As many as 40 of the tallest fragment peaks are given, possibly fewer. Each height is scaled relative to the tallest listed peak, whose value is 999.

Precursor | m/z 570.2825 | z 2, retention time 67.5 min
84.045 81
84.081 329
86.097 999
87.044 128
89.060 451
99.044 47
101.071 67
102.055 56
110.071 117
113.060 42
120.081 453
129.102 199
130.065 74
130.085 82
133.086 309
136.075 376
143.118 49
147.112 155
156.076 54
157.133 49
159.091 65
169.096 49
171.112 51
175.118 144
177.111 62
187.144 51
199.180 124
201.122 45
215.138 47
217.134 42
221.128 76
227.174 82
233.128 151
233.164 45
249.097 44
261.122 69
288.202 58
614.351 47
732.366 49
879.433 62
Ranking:
1. PYFMSPELR: weak, 45%
2. none of these: weak, 55%
Annotation:
mz,ion
86.10,imm(L/I)
120.08,imm(F)
136.08,imm(Y)
233.13,a2+
175.12,y1+
84.05,imm(E-H2O)
261.12,b2+
879.43,y7+
288.20,y2+
102.06,imm(E)
732.37,y6+

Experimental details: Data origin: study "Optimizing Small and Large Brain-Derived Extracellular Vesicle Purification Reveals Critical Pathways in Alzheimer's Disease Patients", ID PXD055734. The sample derives from Homo sapiens. Conditions of this sample: material: brain-derived extracellular vesicles (prefrontal cortex, post-mortem); clinical group: Alzheimer's disease; extract: enriched-large extracellular vesicles; brain dissociation enzyme: collagenase. Protease: trypsin. Fragmentation was carried out by HCD, with Q Exactive as the instrument.